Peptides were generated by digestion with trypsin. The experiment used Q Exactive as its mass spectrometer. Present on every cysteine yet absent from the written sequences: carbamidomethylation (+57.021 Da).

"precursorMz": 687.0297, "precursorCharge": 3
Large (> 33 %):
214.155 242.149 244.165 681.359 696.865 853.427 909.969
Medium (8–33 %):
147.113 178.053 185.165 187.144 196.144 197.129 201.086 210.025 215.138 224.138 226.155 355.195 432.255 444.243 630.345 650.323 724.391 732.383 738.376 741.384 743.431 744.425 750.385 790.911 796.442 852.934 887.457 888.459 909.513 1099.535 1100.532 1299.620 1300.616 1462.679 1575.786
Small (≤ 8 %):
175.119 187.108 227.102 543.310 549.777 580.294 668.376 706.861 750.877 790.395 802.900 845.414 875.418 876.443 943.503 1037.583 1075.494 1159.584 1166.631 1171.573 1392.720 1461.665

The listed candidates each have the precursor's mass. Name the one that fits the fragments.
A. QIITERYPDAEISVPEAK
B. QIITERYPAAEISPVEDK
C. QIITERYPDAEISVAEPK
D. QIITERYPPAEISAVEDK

C; QIITERYPDAEISVAEPK. The b and y ion matches total 8 for A, 3 for B, 10 for C and 3 for D.

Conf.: secure, 99%
Peak identities:
ion	m/z
y(1)	147.113
y(3)(2+)	187.108
internal-IT-CO	187.144
internal-IT-H2O	197.129
internal-AE	201.086
a(2)	214.155
internal-IT	215.138
b(2)-H2O	224.138
y(2)-H2O	226.155
internal-EP	227.102
b(2)	242.149
y(2)	244.165
y(3)-H2O	355.195
y(4)	444.243
y(5)	543.310
b(9)-H2O(2+)	549.777
y(6)	630.345
b(11)-NH3(2+)	650.323
parent-NH3(3+)	681.359
b(12)-NH3(2+)	706.861
b(6)-NH3	724.391
y(7)	743.431
y(15)(2+)	852.934
b(7)-NH3	887.457
y(9)	943.503
b(9)-NH3	1099.535
b(9)-NH3 iso1	1100.532
b(11)-NH3	1299.620
b(11)-NH3 iso1	1300.616
Probably co-isolated: AAVLEDAPEEQLGAHVGVTR/3 at m/z 688.02, with y(1) 175.119, y(4) 432.255, y(8) 796.442, y(10) 1037.583, y(11) 1166.631, y(13) 1392.720